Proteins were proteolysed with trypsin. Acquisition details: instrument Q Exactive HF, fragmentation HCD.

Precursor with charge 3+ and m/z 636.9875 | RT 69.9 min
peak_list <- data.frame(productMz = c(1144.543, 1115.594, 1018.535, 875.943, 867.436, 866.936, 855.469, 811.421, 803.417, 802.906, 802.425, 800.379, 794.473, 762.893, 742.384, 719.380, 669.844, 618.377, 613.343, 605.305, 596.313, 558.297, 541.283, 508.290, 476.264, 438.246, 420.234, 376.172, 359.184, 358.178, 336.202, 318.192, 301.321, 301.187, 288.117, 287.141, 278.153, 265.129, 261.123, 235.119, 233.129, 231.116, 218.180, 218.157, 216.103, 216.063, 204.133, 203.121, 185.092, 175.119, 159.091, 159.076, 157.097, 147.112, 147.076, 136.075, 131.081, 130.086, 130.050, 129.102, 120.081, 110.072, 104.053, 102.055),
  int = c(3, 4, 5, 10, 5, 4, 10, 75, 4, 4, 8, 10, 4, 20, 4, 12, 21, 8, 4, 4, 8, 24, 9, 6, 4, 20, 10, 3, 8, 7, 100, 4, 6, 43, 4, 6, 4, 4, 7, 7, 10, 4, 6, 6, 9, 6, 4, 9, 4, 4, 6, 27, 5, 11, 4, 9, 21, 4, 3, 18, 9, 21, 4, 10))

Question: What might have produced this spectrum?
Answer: SAEPSVFVRTTEEGMIR
Conf.: very high
Next best: none in contention

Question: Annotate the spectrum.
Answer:
  175.119 y(1)
  476.264 y(4)
  605.305 y(5)
  596.313 y(10)^2+
  669.844 y(11)^2+
  719.380 y(12)^2+
  762.893 y(13)^2+
  811.421 y(14)^2+
  541.283 y(14)^3+
  875.943 y(15)^2+
  159.076 b(2)
  288.117 b(3)
  802.906 y(14)-NH3^2+
  866.936 y(15)-H2O^2+
  867.436 y(15)-NH3^2+
  131.081 a(2)
  102.055 imm. E
  104.053 imm. M
  120.081 imm. F
Apparently also in the isolation window: GVPYLEFRYK/2 at m/z 636.34, with y(1) 147.112, b(2) 157.097, y(4) 613.343, y(5) 742.384, y(6) 855.469, y(7) 1018.535, y(8) 1115.594